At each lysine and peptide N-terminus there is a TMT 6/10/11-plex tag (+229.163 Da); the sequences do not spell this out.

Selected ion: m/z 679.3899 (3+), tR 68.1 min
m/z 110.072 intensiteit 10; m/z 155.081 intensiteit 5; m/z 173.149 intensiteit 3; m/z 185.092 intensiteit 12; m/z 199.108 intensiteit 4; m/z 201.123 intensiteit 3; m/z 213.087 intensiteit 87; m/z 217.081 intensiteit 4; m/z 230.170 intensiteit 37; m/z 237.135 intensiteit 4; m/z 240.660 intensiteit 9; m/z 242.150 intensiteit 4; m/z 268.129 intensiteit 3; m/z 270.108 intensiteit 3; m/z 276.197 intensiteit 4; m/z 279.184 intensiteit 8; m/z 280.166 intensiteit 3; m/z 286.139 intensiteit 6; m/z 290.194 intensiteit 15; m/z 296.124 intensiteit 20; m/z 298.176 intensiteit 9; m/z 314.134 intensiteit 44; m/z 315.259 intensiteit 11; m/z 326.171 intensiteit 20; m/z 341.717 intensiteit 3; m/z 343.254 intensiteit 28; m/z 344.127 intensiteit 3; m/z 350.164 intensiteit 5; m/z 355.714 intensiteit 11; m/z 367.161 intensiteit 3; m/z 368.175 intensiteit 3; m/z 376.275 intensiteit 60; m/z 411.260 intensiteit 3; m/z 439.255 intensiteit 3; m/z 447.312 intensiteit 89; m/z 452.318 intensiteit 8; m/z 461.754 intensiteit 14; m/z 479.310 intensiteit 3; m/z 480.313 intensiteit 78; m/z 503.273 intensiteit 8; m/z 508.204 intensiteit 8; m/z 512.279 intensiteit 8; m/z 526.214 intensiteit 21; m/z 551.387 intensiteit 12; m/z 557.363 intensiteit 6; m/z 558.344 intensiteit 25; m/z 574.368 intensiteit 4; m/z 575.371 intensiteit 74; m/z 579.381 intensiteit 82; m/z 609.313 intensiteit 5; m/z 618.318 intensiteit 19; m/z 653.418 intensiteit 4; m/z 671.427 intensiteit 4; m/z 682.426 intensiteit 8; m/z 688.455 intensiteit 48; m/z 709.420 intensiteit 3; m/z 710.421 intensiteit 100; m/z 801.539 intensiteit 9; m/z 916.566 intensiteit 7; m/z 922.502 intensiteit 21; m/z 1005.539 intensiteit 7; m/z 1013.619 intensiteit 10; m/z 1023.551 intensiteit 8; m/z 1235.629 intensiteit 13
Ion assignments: 376.275 y1 +K | 447.312 y2 +A | 575.371 y3 +Q | 688.455 y4 +L | 801.539 y5 +I | 916.566 y6 +D | 1013.619 y7 +P | 343.254 b1 +I | 480.313 b2 +H | 240.660 b2++ | 579.381 b3 +V | 290.194 b3++ | 710.421 b4 +M | 355.714 b4++ | 922.502 b6 +PD | 461.754 b6++ | 1023.551 b7 +T | 512.279 b7++ | 1235.629 b9 +PD | 618.318 b9++ | 557.363 y3-H2O | 558.344 y3-NH3 | 671.427 y4-NH3 | 1005.539 b7-H2O | 503.273 b7-H2O++ | 609.313 b9-H2O++ | 315.259 a1 | 452.318 a2 | 551.387 a3 | 682.426 a4 | 185.092 internal PD-CO | 199.108 internal TP | 213.087 internal PD | 217.081 internal DT | 237.135 internal HV | 242.150 internal LQ | 296.124 internal PDT-H2O | 314.134 internal PDT | 326.171 internal PDI | 344.127 internal MPD | 368.175 internal HVM | 439.255 internal PDIL | 526.214 internal PDTPD | 110.072 imm(H) | 230.170 cleaved tag
Matches:
#1 IHVMPDTPDILQAK [firm]
Mods: only the fixed ones
Molecular formula: C86[13C]8H156N20[15N]2O25S
Theoretical neutral mass: 2035.1542 Da
Error: -3.1 ppm
Protein: Nebulin (NEB, F6U1P4)
Order not shown by the fragments: P5-D6

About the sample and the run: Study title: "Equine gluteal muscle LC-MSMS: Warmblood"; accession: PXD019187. Species: Equus caballus. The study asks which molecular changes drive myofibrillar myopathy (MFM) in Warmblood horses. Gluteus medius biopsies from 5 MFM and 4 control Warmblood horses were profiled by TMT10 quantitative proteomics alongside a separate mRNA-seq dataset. Sample conditions: strain: Warmblood; material: gluteus medius muscle; mixed groups: myofibrillar myopathy and control horses in one TMT10 set; extract: RIPA buffer protein extract, tryptic peptides. The protein sample was treated with trypsin for digestion. The instrument in this experiment was Q Exactive HF.